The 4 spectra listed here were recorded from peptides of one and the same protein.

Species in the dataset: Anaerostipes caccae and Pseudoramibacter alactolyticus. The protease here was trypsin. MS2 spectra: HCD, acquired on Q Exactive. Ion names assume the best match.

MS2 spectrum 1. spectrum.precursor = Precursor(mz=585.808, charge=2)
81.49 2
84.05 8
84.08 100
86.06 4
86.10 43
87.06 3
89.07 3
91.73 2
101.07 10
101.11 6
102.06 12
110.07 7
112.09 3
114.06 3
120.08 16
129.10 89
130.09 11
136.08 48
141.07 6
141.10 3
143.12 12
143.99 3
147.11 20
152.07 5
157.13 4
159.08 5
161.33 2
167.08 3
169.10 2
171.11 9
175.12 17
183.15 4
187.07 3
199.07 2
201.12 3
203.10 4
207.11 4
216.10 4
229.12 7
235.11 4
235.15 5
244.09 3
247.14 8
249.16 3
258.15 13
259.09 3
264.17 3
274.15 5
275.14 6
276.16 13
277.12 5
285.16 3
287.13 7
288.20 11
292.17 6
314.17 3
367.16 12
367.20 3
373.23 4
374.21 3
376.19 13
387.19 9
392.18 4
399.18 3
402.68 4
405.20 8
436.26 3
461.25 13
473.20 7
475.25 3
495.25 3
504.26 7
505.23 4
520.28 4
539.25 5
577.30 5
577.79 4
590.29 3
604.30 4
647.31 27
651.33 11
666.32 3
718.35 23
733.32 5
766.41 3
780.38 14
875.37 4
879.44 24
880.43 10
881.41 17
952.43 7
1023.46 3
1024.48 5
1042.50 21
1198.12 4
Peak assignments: imm(K-NH3) = 84.08; y1-H2O = 129.10; imm(Y) = 136.08; y7 = 879.44; y8 = 1042.50; y1 = 147.11; imm(F) = 120.08; y6 = 780.38; y2-H2O = 258.15; int VEF = 376.19; y2 = 276.16; imm(E) = 102.06; y5 = 651.33; y1-NH3 = 130.09; y3-H2O = 387.19; imm(E-H2O) = 84.05; y3 = 405.20; y4 = 504.26; a1 = 101.11; b2-NH3 = 275.14; b2 = 292.17; b2-H2O = 274.15; int YVEF = 539.25; precursor-NH3++ = 577.30; b8 = 1024.48; int YVE = 392.18; b4 = 520.28; b3-H2O = 373.23; int EFVE = 505.23; a2 = 264.17; int VEFV = 475.25; b3-NH3 = 374.21; b6 = 766.41
Candidate: KYVEFVEEK
ID confidence: 99%

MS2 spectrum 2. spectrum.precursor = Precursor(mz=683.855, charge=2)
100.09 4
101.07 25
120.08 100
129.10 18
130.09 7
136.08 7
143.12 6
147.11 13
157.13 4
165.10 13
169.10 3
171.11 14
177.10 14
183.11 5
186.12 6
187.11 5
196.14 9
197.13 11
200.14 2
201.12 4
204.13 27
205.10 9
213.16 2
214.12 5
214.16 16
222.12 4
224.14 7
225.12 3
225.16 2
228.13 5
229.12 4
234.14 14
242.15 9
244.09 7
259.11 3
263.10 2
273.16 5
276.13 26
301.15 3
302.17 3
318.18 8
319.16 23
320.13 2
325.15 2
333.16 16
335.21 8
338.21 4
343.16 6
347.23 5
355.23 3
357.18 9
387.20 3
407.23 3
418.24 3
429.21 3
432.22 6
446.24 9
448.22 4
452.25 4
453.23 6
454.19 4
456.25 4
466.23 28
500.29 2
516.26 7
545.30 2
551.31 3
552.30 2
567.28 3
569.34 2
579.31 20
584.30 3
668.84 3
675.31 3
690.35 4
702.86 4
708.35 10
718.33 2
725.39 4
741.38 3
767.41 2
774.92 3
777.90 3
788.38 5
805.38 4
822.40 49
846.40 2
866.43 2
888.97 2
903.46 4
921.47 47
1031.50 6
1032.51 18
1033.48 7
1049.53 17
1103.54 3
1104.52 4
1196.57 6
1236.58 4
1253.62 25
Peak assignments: imm(F) = 120.08; y7 = 822.40; y8 = 921.47; y4 = 466.23; y2 = 204.13; int FQ = 276.13; y11 = 1253.62; imm(Q) = 101.07; y3 = 319.16; y5 = 579.31; y9-NH3 = 1032.51; y1-H2O = 129.10; y9 = 1049.53; int GFQ = 333.16; int GF-CO = 177.10; b2 = 171.11; y1 = 147.11; y6 = 708.35; int NEL = 357.18; b4 = 446.24; int GF = 205.10; b3 = 318.18; int NE = 244.09; y1-NH3 = 130.09; y9-H2O++ = 516.26; y2-H2O = 186.12; int VNE = 343.16; a2 = 143.12; int GFQV = 432.22; int VN = 214.12; int QV = 228.13; y2-NH3 = 187.11; y11-NH3 = 1236.58; int VNEL = 456.25; y6-H2O = 690.35; y8-H2O = 903.46; y4-H2O = 448.22; y7-NH3 = 805.38; y3-H2O = 301.15; b4-NH3 = 429.21; int FDG = 320.13; b5 = 545.30; int FD = 263.10; int QV-CO = 200.14; int VNE-H2O = 325.15
Candidate: IGFQVNELFDGK
ID confidence: 99%

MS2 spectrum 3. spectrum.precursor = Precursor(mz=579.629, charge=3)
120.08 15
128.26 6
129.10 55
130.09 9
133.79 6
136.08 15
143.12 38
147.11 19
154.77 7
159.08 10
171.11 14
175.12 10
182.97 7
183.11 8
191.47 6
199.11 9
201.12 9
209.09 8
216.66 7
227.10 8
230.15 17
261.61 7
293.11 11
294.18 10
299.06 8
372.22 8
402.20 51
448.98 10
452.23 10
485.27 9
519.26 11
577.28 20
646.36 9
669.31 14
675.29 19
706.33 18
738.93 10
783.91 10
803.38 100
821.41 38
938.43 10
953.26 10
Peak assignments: y6 = 803.38; y1-H2O = 129.10; y6++ = 402.20; b7 = 821.41; a2 = 143.12; y4 = 577.28; y1 = 147.11; y5 = 706.33; int TK = 230.15; imm(Y) = 136.08; b2 = 171.11; y10++ = 669.31; int YE = 293.11; y1-NH3 = 130.09; int PE-CO = 199.11; int PE = 227.10; int PE-H2O = 209.09
Candidate: GITKYEELPENC(cam)RK
ID confidence: 99%

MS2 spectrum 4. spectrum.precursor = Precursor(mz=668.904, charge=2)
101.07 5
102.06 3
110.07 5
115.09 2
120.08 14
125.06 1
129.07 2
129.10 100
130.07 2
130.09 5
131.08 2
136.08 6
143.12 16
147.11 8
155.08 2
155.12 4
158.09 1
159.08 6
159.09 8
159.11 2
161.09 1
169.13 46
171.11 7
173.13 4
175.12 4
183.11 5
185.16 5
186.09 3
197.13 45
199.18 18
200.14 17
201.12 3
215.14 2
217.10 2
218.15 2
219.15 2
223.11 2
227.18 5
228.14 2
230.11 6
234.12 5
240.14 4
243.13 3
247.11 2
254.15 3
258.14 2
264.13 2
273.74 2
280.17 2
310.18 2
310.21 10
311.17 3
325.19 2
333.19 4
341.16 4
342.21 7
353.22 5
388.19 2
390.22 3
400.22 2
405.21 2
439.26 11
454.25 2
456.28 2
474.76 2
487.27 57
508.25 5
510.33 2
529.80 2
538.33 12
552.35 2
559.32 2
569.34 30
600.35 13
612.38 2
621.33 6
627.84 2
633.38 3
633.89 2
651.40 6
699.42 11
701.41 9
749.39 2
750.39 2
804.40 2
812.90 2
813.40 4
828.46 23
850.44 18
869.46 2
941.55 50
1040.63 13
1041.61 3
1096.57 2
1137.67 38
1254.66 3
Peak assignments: y1-H2O = 129.10; y4 = 487.27; y8 = 941.55; y10 = 1137.67; y10++ = 569.34; y7 = 828.46; b2 = 200.14; y5 = 600.35; int PVIEV = 538.33; y6 = 699.42; int PVIE = 439.26; int PVI = 310.21; y1 = 147.11; imm(W) = 159.09; int VIE = 342.21; b2-NH3 = 183.11; y1-NH3 = 130.09; int PGW = 341.16; y2 = 333.19; y3 = 390.22; y11++ = 633.38; imm(E) = 102.06; int LPGW = 454.25; b3-NH3 = 280.17
Candidate: AKPVIEVLPGWK
ID confidence: 99%

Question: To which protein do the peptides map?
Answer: Adenylosuccinate synthetase (purA, B0MBL3, Anaerostipes caccae).

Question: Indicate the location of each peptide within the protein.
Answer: IGFQVNELFDGK (142-153), AKPVIEVLPGWK (367-378), GITKYEELPENCRK (383-396), KYVEFVEEK (396-404).

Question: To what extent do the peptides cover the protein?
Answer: 46 of 428 residues, which is 11%.